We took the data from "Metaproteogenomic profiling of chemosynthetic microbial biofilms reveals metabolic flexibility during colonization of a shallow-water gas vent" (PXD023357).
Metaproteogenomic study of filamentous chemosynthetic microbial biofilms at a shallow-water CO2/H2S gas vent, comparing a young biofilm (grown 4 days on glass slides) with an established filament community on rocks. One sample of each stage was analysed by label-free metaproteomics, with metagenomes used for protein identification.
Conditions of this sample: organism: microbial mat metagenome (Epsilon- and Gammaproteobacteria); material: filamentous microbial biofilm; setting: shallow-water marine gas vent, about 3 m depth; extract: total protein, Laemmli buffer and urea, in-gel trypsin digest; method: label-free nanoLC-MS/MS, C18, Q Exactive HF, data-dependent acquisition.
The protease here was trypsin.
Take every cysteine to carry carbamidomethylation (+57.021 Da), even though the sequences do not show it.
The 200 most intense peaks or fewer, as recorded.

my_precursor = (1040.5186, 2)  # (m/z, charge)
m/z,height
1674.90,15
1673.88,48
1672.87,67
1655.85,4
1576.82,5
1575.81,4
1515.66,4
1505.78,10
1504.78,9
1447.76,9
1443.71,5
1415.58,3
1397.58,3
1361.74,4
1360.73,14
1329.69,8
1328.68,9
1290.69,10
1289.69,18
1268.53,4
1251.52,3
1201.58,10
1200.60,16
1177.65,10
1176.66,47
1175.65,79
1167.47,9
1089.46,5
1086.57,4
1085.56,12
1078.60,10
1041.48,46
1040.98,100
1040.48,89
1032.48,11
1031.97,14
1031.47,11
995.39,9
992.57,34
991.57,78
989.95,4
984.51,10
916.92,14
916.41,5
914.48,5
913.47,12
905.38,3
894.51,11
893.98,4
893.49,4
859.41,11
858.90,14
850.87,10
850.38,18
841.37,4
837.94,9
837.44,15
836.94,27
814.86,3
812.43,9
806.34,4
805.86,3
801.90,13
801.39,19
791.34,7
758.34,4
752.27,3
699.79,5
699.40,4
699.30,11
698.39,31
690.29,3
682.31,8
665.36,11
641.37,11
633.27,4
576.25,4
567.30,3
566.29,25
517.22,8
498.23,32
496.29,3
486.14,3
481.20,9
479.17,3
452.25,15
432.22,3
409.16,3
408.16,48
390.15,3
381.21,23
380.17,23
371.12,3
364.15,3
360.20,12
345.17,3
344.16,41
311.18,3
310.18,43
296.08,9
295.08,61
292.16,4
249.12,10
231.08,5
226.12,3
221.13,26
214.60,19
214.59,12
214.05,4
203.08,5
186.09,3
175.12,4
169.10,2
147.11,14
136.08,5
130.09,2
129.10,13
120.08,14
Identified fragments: 169.10 int. PA, 175.12 y1, 186.09 int. AN, 226.12 int. PAG, 231.08 b2-CH4SO, 295.08 b2, 296.08 b2 M+1, 344.16 b3-CH4SO, 345.17 b3-CH4SO M+1, 360.20 y3, 380.17 a3, 381.21 int. SPPV, 390.15 b3-H2O, 408.16 b3, 409.16 b3 M+1, 496.29 y10++, 498.23 int. PAGSAN, 576.25 b5, 633.27 b6, 641.37 y6, 698.39 y7, 699.40 y7 M+1, 791.34 b8, 836.94 y18++, 837.44 y18++ M+1, 837.94 y18++ M+2, 893.49 y19++, 893.98 y19++ M+1, 894.51 y9, 905.38 b9, 991.57 y10, 992.57 y10 M+1, 1078.60 y11, 1089.46 b11, 1175.65 y12, 1176.66 y12 M+1, 1177.65 y12 M+2, 1289.69 y13, 1290.69 y13 M+1, 1360.73 y14, 1447.76 y15, 1504.78 y16, 1505.78 y16 M+1, 1575.81 y17, 1576.82 y17 M+1, 1655.85 y18-NH3, 1672.87 y18, 1673.88 y18 M+1
Assignment: M[Oxidation]M[Oxidation]IPAGSANPSPPVGPALGQR, very strong, 99%
Modified residues: oxidation on M1 and oxidation on M2
Calculated monoisotopic mass: 2079.0241 Da
Error: -0.7 ppm
Intensity explained: 51%
Order taken from the database: P13-V14, P16-L18, G19-Q20